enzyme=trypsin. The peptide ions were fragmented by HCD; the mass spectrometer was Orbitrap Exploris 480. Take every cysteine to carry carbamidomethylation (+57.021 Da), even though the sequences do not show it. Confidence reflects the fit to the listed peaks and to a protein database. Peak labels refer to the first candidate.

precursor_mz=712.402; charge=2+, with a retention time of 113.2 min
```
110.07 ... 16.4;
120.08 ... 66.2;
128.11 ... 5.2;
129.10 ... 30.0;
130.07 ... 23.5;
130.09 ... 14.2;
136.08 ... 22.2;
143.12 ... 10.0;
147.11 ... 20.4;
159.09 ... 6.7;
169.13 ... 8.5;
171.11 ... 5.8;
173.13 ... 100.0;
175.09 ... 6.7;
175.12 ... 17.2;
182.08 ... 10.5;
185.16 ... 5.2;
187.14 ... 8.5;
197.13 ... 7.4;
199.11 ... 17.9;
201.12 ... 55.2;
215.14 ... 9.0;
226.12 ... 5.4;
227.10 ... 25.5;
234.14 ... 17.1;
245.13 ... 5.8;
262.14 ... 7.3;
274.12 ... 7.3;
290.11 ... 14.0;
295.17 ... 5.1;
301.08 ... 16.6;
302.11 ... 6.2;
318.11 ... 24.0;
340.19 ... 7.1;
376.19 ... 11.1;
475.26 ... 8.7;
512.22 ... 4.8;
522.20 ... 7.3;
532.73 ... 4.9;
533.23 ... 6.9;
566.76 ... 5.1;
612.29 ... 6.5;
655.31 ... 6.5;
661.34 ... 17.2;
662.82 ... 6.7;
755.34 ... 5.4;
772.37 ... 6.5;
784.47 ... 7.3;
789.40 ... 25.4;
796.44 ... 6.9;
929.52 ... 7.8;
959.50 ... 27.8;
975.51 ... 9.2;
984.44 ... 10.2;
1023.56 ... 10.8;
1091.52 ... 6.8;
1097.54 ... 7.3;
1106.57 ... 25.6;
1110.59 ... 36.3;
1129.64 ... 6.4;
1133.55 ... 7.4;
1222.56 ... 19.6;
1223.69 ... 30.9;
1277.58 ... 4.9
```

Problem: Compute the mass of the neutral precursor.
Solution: Applying (m/z − 1.00728) × 2 yields 1422.789 Da.

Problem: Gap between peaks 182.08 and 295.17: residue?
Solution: Gap 113.09: leucine or isoleucine (L/I), residue mass 113.08.

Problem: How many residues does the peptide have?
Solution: 12 residues in total.

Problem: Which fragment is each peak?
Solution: 182.08 (y1), 295.17 (y2), 796.44 (y6), 1023.56 (y8), 1110.59 (y9), 1223.69 (y10), 201.12 (b2), 784.47 (b7), 1129.64 (b10), 173.13 (a2), 120.08 (imm. F), 136.08 (imm. Y)

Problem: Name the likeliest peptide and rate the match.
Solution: TVISNLRPFTLY
Estimated probability: 99%
Close rivals: n/a

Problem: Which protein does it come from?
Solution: Insulin-like growth factor 1 receptor (IGF1R, Q05688), residues 61 to 72; it is shared, with other genes numbering 1.